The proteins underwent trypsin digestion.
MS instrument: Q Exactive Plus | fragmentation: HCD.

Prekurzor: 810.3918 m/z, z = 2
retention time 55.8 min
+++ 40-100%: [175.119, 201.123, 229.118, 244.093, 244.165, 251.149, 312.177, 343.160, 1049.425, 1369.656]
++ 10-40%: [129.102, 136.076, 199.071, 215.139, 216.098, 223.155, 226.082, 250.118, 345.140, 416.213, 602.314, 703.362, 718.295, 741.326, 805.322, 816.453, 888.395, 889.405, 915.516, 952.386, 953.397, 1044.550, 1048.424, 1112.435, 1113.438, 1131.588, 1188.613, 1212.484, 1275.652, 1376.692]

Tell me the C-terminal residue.
Lysine (K).

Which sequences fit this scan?
NETSGSEVLTGVSDPK (very high)

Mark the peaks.
y1-H2O 129.102
a2 216.098
b2-H2O 226.082
b2 244.093
y2 244.165
b3 345.140
y6 602.314
y7 703.362
y8 816.453
y9 915.516
y10 1044.550
y11 1131.588
y12 1188.613
y13 1275.652
y14 1376.692

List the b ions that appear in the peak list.
b2 and b3.